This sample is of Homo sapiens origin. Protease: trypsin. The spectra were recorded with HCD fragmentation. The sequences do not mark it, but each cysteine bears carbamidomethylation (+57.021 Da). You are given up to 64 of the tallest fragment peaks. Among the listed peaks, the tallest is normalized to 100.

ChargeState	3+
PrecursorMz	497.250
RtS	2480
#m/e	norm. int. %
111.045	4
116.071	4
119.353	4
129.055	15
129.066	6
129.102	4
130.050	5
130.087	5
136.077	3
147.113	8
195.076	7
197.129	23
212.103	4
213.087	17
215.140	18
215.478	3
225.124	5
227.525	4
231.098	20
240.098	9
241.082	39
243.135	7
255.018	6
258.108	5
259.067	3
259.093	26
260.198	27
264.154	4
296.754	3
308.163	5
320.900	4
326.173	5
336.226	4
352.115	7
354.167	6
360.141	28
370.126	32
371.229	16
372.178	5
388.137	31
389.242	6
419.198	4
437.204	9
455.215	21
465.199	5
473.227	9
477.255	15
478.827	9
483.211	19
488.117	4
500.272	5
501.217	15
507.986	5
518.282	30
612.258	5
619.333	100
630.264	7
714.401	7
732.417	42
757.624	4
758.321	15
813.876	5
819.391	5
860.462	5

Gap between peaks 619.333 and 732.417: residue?
Gap of 113.084 observed, consistent with residue mass 113.084 for leucine or isoleucine (L/I).

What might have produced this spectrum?
* EEEIEQLTEELK - 0.90

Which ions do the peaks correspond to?
y1-H2O (129.10) | y1-NH3 (130.09) | y1 (147.11) | internal LT-H2O (197.13) | internal LT (215.14) | internal EI-H2O (225.12) | a2 (231.10) | internal EQ-H2O (240.10) | b2-H2O (241.08) | internal EI (243.14) | internal EQ (258.11) | b2 (259.09) | y2 (260.20) | internal EEI-H2O (354.17) | a3 (360.14) | b3-H2O (370.13) | y3-H2O (371.23) | internal EEI (372.18) | b3 (388.14) | y3 (389.24) | a4 (473.23) | b4-H2O (483.21) | y4-H2O (500.27) | b4 (501.22) | y4 (518.28) | b5-H2O (612.26) | y5 (619.33) | b5 (630.26) | y6-H2O (714.40) | y6 (732.42) | b6 (758.32) | y7 (860.46)

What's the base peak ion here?
For m/z 619.333, the assignment is y5: the last 5 residues (TEELK), charge 1+.

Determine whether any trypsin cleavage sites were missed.
Count: 0.

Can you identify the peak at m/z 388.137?
The ion b3 accounts for m/z 388.137: the first 3 residues (EEE), charge 1+.

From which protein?
Structural maintenance of chromosomes protein 5 (SMC5, Q8IY18), residues 897 to 908.